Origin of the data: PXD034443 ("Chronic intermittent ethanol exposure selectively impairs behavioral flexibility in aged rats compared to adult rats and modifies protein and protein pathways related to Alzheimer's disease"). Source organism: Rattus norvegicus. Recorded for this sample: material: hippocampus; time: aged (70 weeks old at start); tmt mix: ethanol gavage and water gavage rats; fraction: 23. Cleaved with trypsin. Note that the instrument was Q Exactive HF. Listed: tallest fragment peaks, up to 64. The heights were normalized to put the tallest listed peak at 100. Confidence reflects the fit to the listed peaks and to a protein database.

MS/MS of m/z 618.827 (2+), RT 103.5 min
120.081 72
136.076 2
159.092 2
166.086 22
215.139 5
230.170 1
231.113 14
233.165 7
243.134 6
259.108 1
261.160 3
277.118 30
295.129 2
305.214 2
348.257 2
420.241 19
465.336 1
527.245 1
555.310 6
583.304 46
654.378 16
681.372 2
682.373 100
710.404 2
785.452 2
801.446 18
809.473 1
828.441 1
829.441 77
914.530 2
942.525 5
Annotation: {"166.09": "y1", "295.13": "y2", "420.24": "b1", "583.30": "b2", "682.37": "b3", "829.44": "b4", "942.53": "b5", "277.12": "y2-H2O", "555.31": "a2", "654.38": "a3", "801.45": "a4", "914.53": "a5", "215.14": "int IE-CO", "233.17": "int FI-CO", "243.13": "int IE", "261.16": "int FI", "120.08": "imm F", "136.08": "imm Y", "305.21": "tag ion"}
Rank 1: [+304.2071]-DYVFIEF [0.99]
Intensity explained: 93%
Backbone bonds with an ion: 6 of 6
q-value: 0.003
Observed mass: 1235.639 Da
Peptide ends: one end was not made by the enzyme